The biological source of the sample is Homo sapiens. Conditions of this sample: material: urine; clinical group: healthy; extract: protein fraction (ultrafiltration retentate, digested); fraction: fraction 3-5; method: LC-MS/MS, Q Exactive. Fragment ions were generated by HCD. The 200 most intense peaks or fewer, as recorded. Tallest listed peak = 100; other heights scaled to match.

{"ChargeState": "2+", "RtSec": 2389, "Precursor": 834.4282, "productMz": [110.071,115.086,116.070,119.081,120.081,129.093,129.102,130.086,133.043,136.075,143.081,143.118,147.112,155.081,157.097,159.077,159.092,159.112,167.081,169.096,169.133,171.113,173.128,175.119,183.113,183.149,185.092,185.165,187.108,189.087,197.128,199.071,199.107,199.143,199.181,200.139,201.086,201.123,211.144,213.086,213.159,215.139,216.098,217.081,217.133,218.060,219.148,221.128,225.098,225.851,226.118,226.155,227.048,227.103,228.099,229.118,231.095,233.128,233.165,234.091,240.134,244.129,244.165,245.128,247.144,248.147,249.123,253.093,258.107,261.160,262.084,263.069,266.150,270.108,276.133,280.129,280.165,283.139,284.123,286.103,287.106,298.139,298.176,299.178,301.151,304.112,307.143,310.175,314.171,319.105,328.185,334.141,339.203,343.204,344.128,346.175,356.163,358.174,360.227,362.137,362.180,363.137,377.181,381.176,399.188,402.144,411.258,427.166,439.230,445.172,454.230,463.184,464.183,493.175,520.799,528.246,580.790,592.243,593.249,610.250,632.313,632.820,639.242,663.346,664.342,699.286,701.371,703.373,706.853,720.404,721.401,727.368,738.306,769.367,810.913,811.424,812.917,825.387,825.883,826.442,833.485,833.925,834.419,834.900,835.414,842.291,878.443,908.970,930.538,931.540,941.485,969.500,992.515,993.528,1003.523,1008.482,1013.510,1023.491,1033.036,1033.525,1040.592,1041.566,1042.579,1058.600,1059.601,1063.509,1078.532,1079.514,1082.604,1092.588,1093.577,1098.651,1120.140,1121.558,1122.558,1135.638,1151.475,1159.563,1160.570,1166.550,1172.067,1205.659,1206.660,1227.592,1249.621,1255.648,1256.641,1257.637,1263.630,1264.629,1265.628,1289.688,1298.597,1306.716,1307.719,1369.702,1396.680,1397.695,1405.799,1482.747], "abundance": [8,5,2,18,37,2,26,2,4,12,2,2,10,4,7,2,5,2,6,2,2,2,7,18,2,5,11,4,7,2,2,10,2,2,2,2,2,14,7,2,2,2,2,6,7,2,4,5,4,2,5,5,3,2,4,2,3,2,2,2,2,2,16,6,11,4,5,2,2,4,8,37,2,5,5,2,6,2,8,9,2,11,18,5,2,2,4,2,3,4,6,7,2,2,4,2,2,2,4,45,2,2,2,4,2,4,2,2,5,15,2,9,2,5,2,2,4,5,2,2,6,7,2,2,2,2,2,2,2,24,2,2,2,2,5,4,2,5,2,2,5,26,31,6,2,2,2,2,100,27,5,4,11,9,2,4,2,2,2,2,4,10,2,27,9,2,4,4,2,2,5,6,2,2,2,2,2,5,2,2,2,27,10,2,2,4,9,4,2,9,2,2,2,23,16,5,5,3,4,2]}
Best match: M[Oxidation]DVTFQPLPALTYR - confident
Calculated mass: 1666.8389 Da; Error: +1.8 ppm; Bond coverage: 8 of 13; Protein: Maltase-glucoamylase (MGAM, O43451); Organism: Homo sapiens; Measured neutral mass: 1666.842 Da; Order not fixed by the main ion series: M1-D2, P7-L8, P9-L11, T12-Y13
Assigned peaks: 120.081 is imm. F, 136.075 is imm. Y, 169.096 is internal PA, 173.128 is internal VT-CO, 175.119 is y1, 183.113 is internal VT-H2O, 183.149 is internal PL-CO, 197.128 is internal LT-H2O, 199.071 is b2-CH4SO, 201.123 is internal VT, 211.144 is internal PL, 215.139 is internal LT, 221.128 is internal TF-CO, 226.118 is internal QP, 249.123 is internal TF, 263.069 is b2, 276.133 is internal FQ, 298.139 is b3-CH4SO, 334.141 is a3, 339.203 is internal QPL, 344.128 is b3-H2O, 362.137 is b3, 363.137 is b3+i, 377.181 is internal TFQ, 399.188 is b4-CH4SO, 439.230 is y3, 445.172 is b4-H2O, 463.184 is b4, 520.799 is y9-H2O²⁺, 592.243 is b5-H2O, 593.249 is b5-H2O+i, 610.250 is b5, 703.373 is y6-NH3, 720.404 is y6, 721.401 is y6+i, 738.306 is b6, 930.538 is y8, 931.540 is y8+i, 1040.592 is y9-H2O, 1041.566 is y9-NH3, 1058.600 is y9, 1059.601 is y9+i, 1205.659 is y10, 1206.660 is y10+i, 1289.688 is y11-NH3, 1306.716 is y11, 1307.719 is y11+i